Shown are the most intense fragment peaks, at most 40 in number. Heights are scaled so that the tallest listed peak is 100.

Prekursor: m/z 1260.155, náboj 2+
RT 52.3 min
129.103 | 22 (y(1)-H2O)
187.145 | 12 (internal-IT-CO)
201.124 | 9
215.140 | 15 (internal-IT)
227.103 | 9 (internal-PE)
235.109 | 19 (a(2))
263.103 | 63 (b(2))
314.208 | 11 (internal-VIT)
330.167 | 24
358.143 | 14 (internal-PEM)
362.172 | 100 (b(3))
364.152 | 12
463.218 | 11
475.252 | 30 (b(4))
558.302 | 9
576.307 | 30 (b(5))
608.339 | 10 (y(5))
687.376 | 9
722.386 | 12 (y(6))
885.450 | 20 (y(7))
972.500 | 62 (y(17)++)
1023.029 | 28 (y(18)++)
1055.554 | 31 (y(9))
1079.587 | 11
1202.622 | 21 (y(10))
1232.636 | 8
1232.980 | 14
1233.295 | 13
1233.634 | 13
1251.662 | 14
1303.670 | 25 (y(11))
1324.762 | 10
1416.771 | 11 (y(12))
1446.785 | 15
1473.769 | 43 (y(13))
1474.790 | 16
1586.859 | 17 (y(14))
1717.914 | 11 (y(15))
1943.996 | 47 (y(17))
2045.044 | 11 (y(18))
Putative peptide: DFVITPEMIGLTFGIYNGKEFK
Posterior probability: 99%
Next best: none
Molecular formula: C119H179N25O33S | Explained intensity: 78% | Bonds covered: 14 of 21 | Protein match: Small ribosomal subunit protein uS19 (rps19, Q6LX07) | Position in protein: 98-119 | Neutral mass: 2518.295 Da

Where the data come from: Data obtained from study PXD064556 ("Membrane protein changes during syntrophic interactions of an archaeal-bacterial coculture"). Species in the dataset: Nitratidesulfovibrio vulgaris str. Hildenborough and Methanococcus maripaludis S2. Recorded for this sample: treatment: monoculture; material: whole cells; medium: CCMA medium, anaerobic, 37 °C; time: stationary phase. Enzyme used for proteolysis: trypsin. Fragmentation: HCD; instrument: Orbitrap Exploris 480.